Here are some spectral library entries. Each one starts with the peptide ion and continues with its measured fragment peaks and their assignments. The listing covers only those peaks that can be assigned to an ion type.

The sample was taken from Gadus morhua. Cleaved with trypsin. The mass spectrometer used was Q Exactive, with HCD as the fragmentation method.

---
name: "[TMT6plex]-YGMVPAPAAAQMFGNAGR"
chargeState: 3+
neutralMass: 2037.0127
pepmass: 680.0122
mz: [115.087, 120.081, 136.076, 141.102, 143.082, 158.093, 169.097, 175.119, 200.103, 215.114, 230.170, 232.141, 240.134, 266.150, 271.140, 303.178, 311.171, 319.140, 337.187, 393.234, 408.224, 417.220, 439.230, 450.255, 474.242, 553.301, 581.296, 604.283, 621.311, 752.352, 777.418, 820.460, 848.455, 863.383, 880.410, 951.448, 1016.546, 1022.484, 1093.522, 1190.573]
intensity: [4, 18, 14, 35, 4, 9, 57, 15, 10, 4, 46, 5, 38, 5, 5, 5, 10, 4, 13, 11, 4, 4, 8, 16, 26, 21, 90, 5, 51, 46, 9, 18, 100, 13, 26, 29, 6, 23, 14, 16]
label: ["int. AA-CO", "imm F", "imm Y", "int. PA-CO", "int. AA", "y1-NH3", "int. PA", "y1", "int. AQ", "y2-NH3", "whole tag", "y2", "int. APA", "int. PAP", "int. AAQ", "y3", "int. APAA", "int. FGN", "int. PAPA", "b1", "int. PAPAA", "y4", "int. PAAAQ", "b2", "y5", "a3", "b3", "y6-NH3", "y6", "y7", "b5", "a6", "b6", "y8-NH3", "y8", "y9", "b8", "y10", "y11", "y12"]
Assignment confidence: almost certain, 99%

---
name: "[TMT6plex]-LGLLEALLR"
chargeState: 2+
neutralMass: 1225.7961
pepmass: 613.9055
mz: [112.087, 158.092, 175.119, 230.170, 271.176, 288.202, 314.171, 315.259, 343.254, 384.260, 400.276, 472.324, 485.364, 513.359, 598.448, 601.366, 604.899, 626.444, 714.451, 727.492, 755.486, 798.529, 826.523, 884.556, 911.614, 939.607]
intensity: [5, 11, 73, 100, 17, 7, 4, 21, 25, 4, 14, 42, 8, 27, 4, 5, 4, 25, 13, 9, 55, 8, 72, 43, 6, 32]
label: ["imm R-NH3", "y1-NH3", "y1", "whole tag", "y2-NH3", "y2", "int. LEA", "a1", "b1", "y3-NH3", "b2", "y4", "a3", "b3", "a4", "y5", "precursor-H2O^2", "b4", "y6", "a5", "b5", "a6", "b6", "y8", "a7", "b7"]
Assignment confidence: almost certain, 99%